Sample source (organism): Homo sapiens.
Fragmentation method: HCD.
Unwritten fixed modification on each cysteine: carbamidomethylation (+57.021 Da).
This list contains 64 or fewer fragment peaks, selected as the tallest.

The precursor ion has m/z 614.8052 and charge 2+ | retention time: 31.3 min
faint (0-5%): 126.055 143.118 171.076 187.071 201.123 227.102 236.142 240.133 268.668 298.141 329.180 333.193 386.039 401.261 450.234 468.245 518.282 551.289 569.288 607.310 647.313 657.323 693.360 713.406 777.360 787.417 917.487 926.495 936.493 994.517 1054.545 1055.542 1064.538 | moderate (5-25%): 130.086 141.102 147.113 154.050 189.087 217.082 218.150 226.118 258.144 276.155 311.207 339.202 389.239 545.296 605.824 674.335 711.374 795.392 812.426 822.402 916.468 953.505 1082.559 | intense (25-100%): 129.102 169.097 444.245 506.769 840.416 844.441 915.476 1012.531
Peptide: SEPAGLETPEAK 99%
Calculated monoisotopic mass: 1227.5983 Da
Intensity explained: 66%
Taxon: Homo sapiens
Measured neutral mass: 1227.596 Da
Order not fixed by the main ion series: S1-E2, P9-E10
Peaks accounted for: 147.113: y1; 218.150: y2; 444.245: y4; 545.296: y5; 674.335: y6; 787.417: y7; 844.441: y8; 915.476: y9; 1012.531: y10; 506.769: y10^2; 217.082: b2; 129.102: y1-H2O; 130.086: y1-NH3; 201.123: y2-NH3; 329.180: y3-H2O; 994.517: y10-H2O; 189.087: a2; 141.102: internal PA-CO; 169.097: internal PA; 226.118: internal PAG; 227.102: internal EP; 298.141: internal EPA; 339.202: internal PAGL; 468.245: internal PAGLE; 569.288: internal PAGLET